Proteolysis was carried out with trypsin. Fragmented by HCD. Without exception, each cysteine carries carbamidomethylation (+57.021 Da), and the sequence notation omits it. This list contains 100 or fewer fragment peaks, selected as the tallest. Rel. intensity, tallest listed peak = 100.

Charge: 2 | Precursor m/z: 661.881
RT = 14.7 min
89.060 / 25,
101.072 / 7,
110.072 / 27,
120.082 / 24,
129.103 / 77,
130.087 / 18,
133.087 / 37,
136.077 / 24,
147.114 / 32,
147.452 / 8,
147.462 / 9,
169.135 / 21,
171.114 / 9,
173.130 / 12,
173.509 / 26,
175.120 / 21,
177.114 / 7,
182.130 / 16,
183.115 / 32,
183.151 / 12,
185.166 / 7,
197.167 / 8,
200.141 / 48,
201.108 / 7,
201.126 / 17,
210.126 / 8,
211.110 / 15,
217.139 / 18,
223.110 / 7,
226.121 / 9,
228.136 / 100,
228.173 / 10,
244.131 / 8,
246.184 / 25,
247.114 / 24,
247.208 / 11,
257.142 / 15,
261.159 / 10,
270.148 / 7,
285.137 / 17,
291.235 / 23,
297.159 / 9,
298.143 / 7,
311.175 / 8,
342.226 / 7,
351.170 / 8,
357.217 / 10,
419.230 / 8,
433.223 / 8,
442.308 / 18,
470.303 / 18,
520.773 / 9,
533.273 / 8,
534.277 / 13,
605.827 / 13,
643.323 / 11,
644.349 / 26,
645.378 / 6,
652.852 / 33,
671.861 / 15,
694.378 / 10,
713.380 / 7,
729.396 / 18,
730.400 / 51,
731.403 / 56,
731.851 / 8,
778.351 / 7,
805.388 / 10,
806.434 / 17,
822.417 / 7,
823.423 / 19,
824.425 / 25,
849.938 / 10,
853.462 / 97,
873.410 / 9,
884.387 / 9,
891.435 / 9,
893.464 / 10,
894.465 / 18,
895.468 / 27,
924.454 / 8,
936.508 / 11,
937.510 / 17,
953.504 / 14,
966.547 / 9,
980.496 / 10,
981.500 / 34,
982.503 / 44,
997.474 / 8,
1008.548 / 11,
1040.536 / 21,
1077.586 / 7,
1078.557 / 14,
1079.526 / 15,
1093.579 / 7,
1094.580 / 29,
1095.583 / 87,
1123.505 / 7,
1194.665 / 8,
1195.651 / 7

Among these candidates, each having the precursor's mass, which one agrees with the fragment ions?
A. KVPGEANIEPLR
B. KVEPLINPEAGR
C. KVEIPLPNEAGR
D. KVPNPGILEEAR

The peptide is KVEIPLPNEAGR (C). Matched fragment ions of the b and y series: 4 for A, 7 for B, 9 for C and 6 for D.

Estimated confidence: 0.99
Interpreted peaks: {"175.120": "y1+ +R", "643.323": "y6+", "853.462": "y8+ +PL", "966.547": "y9+ +I", "1095.583": "y10+ +E", "1194.665": "y11+ +V", "228.173": "b2+ +KV", "357.217": "b3+ +E", "470.303": "b4+ +I", "1077.586": "y10-H2O+", "1078.557": "y10-NH3+", "442.308": "a4+"}